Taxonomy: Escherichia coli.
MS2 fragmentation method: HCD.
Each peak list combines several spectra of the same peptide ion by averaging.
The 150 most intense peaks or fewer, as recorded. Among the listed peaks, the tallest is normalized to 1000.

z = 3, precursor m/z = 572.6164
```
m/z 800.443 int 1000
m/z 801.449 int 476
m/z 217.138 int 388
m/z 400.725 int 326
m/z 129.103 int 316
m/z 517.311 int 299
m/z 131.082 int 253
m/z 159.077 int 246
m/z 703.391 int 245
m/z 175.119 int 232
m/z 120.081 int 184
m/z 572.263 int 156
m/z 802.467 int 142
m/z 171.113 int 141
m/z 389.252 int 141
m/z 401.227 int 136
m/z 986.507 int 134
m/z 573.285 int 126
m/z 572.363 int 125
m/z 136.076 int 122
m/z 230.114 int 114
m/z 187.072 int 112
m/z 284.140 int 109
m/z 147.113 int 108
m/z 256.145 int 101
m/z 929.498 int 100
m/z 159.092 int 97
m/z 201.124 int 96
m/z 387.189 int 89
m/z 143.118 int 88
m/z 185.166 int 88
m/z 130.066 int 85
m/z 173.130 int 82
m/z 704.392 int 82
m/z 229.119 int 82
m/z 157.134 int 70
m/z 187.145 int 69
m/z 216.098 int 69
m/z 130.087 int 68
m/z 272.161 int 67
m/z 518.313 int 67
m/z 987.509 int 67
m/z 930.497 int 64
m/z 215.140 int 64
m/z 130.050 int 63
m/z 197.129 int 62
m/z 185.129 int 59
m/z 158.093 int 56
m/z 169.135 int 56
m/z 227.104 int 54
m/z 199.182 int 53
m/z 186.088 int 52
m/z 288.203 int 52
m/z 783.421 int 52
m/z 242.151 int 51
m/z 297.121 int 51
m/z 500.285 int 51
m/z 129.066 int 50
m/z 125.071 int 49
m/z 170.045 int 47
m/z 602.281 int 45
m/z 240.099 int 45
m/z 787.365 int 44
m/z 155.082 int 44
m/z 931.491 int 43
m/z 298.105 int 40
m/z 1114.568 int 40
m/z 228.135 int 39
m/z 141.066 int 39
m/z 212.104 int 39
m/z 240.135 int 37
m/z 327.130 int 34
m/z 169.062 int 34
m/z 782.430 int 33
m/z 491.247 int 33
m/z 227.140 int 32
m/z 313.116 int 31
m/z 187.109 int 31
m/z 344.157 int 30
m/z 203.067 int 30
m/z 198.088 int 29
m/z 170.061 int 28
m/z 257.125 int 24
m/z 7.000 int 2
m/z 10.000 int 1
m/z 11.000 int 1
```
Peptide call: SALDSQQGEPWQTIR - 0.99
Mods: none
Intensity explained: 64%
Organism: Escherichia coli
Annotation:
- a2, 131.082
- b2-H2O, 141.066
- AL-CO internal, 157.134
- y1-NH3, 158.093
- b2, 159.077
- W immonium, 159.092
- GE-H2O internal, 169.062
- y1, 175.119
- AL internal, 185.129
- QG internal, 186.088
- GE internal, 187.072
- TI-CO internal, 187.145
- TI-H2O internal, 197.129
- SQ-H2O internal, 198.088
- LD-CO internal, 201.124
- DS internal, 203.067
- QT-H2O internal, 212.104
- TI internal, 215.140
- SQ internal, 216.098
- EP internal, 227.104
- LD internal, 229.119
- QT internal, 230.114
- PW-CO internal, 256.145
- QQ internal, 257.125
- b3, 272.161
- PW internal, 284.140
- y2, 288.203
- SQQ internal, 344.157
- b4, 387.189
- y3, 389.252
- y6²⁺, 400.725
- y6²⁺ iso1, 401.227
- y4-NH3, 500.285
- y4, 517.311
- y4 iso1, 518.313
- b6, 602.281
- y5, 703.391
- y5 iso1, 704.392
- y6-H2O, 782.430
- y6-NH3, 783.421
- b8, 787.365
- y6, 800.443
- y6 iso1, 801.449
- y8, 986.507
- y8 iso1, 987.509
- y9, 1114.568